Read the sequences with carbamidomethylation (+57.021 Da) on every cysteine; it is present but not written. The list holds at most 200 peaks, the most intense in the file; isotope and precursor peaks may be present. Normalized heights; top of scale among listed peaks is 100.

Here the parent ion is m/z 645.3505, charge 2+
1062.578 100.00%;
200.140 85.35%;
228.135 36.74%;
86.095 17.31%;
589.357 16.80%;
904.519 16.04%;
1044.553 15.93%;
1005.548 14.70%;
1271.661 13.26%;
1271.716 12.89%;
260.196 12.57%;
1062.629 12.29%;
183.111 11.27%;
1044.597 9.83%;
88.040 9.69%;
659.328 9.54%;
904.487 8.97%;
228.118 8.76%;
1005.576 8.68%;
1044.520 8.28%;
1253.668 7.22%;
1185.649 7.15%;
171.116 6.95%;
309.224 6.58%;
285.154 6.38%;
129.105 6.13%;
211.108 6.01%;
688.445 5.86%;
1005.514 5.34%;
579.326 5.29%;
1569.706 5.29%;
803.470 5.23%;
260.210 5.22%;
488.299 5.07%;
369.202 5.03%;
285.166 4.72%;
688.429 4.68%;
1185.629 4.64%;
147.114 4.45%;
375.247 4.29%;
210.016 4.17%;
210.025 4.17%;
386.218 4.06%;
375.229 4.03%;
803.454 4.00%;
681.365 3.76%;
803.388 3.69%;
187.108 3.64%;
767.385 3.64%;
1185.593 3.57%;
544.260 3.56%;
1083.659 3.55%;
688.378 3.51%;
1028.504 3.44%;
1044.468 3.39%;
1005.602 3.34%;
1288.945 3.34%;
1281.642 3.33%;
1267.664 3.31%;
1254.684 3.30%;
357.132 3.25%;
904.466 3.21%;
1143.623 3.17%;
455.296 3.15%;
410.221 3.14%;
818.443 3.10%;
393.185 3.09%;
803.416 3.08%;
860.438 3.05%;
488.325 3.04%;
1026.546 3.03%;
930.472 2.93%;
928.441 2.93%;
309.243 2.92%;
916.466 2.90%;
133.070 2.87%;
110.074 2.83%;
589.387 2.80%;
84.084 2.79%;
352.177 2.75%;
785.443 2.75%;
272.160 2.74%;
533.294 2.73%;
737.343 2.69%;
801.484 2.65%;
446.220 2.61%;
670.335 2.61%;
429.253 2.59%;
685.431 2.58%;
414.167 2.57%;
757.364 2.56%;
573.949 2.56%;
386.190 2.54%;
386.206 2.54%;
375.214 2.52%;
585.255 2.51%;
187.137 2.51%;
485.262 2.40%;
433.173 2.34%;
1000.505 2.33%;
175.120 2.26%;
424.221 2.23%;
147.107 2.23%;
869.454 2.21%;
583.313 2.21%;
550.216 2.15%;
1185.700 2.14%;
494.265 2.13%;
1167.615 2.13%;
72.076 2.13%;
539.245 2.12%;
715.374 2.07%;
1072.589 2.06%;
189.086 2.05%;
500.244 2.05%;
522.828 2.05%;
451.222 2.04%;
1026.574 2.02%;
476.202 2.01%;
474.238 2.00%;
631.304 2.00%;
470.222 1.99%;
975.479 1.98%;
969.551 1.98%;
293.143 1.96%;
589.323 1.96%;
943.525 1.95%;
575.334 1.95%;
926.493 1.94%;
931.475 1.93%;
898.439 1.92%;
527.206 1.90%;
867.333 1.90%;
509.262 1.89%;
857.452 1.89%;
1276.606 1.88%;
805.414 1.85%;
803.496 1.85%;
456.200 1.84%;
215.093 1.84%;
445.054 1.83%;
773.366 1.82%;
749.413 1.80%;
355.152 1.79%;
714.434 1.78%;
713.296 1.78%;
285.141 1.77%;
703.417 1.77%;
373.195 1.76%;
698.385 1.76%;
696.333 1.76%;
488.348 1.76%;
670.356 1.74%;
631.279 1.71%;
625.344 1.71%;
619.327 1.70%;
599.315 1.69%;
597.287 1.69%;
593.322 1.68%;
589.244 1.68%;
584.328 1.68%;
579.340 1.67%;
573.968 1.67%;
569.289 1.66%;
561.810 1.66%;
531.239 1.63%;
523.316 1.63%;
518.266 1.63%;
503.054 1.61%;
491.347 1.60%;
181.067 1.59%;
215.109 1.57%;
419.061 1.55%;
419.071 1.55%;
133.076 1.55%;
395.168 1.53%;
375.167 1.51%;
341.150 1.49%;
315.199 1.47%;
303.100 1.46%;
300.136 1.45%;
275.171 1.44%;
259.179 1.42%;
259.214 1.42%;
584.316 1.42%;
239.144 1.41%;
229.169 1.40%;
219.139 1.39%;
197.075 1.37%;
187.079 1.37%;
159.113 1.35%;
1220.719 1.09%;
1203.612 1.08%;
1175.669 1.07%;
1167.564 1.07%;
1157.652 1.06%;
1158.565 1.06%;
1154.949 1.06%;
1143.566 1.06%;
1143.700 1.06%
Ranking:
1. NLGTTDVTLDLK, 99%
PTMs: none
Molecular formula: C55H96N14O21
Calculated monoisotopic mass: 1288.6874 Da
Precursor mass error: -0.8 ppm
Explained intensity: 42%
Bond coverage: 11 of 11
Protein: Peptidase S8 and S53, subtilisin, kexin, sedolisin (SGL43_05262, A0ABM9H3L1)
Position in protein: 539-550
Protein's organism: Streptomyces globisporus
Observed mass: 1288.686 Da
Residues the ladder does not order: none
Labelled peaks: 86.10 [imm. L/I], 88.04 [imm. D], 147.11 [y1], 200.14 [a2], 211.11 [b2-NH3], 228.14 [b2], 260.20 [y2], 272.16 [internal LGT], 285.15 [b3], 375.23 [y3], 386.21 [b4], 470.22 [b5-NH3], 488.30 [y4], 494.27 [y9-H2O++], 579.33 [y11-H2O++], 585.26 [b6-NH3], 589.36 [y5], 688.43 [y6], 785.44 [y7-H2O], 803.45 [y7], 898.44 [b9-NH3], 904.49 [y8], 1005.55 [y9], 1044.55 [y10-H2O], 1062.58 [y10], 1157.65 [y11-H2O], 1175.67 [y11]

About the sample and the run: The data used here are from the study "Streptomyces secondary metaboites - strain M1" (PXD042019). Source organism: Streptomyces globisporus. Sample details: strain: M1 (rhizosphere isolate); material: mycelium (intracellular proteins); time: 3 days; extract: tryptic/Lys-C peptides of TCA-precipitated protein. Digestion protease: trypsin. The mass spectrometer was TripleTOF 5600.